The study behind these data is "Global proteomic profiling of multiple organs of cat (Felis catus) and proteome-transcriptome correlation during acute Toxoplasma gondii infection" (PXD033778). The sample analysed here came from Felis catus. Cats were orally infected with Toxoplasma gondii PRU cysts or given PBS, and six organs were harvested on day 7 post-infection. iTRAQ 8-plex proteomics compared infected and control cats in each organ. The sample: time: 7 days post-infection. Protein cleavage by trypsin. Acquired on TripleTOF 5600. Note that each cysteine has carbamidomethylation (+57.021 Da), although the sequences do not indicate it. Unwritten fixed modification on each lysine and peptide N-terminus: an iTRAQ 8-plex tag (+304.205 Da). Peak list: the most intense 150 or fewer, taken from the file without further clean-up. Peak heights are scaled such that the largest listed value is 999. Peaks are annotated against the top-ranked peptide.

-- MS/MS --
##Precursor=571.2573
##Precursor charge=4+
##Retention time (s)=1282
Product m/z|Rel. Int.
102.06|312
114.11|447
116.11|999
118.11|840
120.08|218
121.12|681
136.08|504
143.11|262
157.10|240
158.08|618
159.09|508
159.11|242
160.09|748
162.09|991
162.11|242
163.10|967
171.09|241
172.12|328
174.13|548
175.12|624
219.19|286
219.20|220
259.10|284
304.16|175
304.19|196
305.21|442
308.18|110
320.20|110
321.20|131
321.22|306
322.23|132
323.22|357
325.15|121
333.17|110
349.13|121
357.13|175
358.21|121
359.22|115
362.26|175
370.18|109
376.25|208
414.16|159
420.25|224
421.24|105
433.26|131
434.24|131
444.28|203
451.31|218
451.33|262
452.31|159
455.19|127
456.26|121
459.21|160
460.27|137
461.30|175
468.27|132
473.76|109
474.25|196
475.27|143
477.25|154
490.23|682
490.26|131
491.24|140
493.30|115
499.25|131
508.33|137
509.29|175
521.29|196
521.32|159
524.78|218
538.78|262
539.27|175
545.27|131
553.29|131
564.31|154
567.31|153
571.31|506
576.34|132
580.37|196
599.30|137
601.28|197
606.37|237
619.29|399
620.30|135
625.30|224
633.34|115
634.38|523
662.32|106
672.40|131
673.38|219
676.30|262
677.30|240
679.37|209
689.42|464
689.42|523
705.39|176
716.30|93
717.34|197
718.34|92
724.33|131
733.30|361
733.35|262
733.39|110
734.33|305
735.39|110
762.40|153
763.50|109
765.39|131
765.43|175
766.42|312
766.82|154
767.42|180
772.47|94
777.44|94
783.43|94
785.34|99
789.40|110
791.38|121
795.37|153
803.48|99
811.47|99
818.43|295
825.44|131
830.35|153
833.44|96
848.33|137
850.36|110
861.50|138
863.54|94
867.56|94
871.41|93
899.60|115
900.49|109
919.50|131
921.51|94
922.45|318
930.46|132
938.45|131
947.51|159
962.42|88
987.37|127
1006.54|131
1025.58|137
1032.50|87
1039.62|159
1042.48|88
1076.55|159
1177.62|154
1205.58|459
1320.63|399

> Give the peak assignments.
116.11 reporter, 118.11 reporter, 490.23 y3, 175.12 y1, 689.42 b3, 159.09 immonium W, 1205.58 b7, 114.11 reporter, 305.21 cleaved tag, 619.29 y4, 1320.63 b8, 102.06 immonium E, 538.78 b6^2+, 676.30 y5, 601.28 y4-H2O, 304.16 y2, 1076.55 b6, 947.51 b5, 830.35 y7-H2O, 491.24 y3 isotope, 620.30 y4 isotope, 672.40 b3-NH3, 716.30 y6-NH3

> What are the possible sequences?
{"RLDEEEEDNDGGEWER": 0.99}

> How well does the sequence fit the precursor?
We calculate m/z 571.2582, so the error is -1.6 ppm.

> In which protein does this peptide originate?
Eukaryotic translation initiation factor 3 subunit C (LOC101090225, A0ABI7ZZD1), residues 288 to 303.